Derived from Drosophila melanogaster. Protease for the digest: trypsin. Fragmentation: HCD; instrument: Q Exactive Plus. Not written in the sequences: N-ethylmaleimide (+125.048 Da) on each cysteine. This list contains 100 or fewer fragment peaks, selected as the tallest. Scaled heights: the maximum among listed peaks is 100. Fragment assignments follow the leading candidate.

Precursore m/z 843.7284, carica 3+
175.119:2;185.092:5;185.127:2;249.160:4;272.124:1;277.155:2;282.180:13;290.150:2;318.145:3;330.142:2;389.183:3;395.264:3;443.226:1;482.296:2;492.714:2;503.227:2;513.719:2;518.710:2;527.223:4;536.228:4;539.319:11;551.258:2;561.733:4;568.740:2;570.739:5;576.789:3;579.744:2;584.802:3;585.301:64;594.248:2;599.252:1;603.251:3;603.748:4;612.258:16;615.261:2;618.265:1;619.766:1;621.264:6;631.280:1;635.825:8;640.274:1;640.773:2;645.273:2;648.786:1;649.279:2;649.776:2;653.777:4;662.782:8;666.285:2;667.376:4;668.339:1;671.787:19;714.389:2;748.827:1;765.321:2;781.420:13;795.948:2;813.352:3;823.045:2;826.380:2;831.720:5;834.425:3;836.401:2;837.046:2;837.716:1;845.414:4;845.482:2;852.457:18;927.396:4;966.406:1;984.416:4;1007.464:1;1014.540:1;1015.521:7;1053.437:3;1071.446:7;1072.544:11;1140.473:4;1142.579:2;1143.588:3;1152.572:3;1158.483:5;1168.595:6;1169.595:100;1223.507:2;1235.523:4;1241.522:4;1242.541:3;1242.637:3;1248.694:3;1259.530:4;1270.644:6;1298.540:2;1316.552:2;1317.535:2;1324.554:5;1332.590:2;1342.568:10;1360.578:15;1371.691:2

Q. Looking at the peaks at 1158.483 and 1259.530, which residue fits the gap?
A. The interval measures 101.047 and matches threonine (T), residue mass 101.048.

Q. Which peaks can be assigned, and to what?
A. {"y1 +R[Label:13C(6)15N(4)]": 185.127, "y2 +P": 282.180, "y3 +L": 395.264, "y4 +S": 482.296, "y5 +G": 539.319, "y6 +Q": 667.376, "y7 +N": 781.420, "y8 +A": 852.457, "y9 +Y": 1015.521, "y10 +G": 1072.544, "y11 +P": 1169.595, "y11++": 585.301, "y12 +T": 1270.644, "y12++": 635.825, "y13 +T": 1371.691, "b2 +SP": 185.092, "b6": 551.258, "b7 +D": 666.285, "b8 +F": 813.352, "b9 +N": 927.396, "b10 +G": 984.416, "b10++": 492.714, "b11 +S": 1071.446, "b11++": 536.228, "b12 +S": 1158.483, "b12++": 579.744, "b13 +T": 1259.530, "b14 +T": 1360.578, "y11-NH3": 1152.572, "y11-NH3++": 576.789, "b10-H2O": 966.406, "b11-H2O": 1053.437, "b11-H2O++": 527.223, "b12-H2O": 1140.473, "b12-H2O++": 570.739, "b13-H2O": 1241.522, "b13-H2O++": 621.264, "b14-H2O": 1342.568, "b14-H2O++": 671.787, "b16-H2O++": 748.827, "a14": 1332.590, "precursor-H2O+++": 837.716, "internal PGY": 318.145, "internal PGYA": 389.183, "internal PGYAN": 503.227, "internal PGYANQ": 631.280}

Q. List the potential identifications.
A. SPTAGHDFNGSSTTPGYANQGSLPR[Label:13C(6)15N(4)]
Conf.: 0.99

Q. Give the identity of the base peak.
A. The peak at m/z 1169.595 comes from y11, that is, the last 11 residues (PGYANQGSLPR), charge 1+.

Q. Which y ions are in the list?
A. y1, y2, y3, y4, y5, y6, y7, y8, y9, y10, y11, y12 and y13.

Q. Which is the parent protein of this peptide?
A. Paxillin (Pax, Q9BPQ9), residues 94 to 118 (other genes whose proteins hold it: 1).

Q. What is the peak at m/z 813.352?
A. The ion b8 accounts for m/z 813.352: the first 8 residues (SPTAGHDF), charge 1+.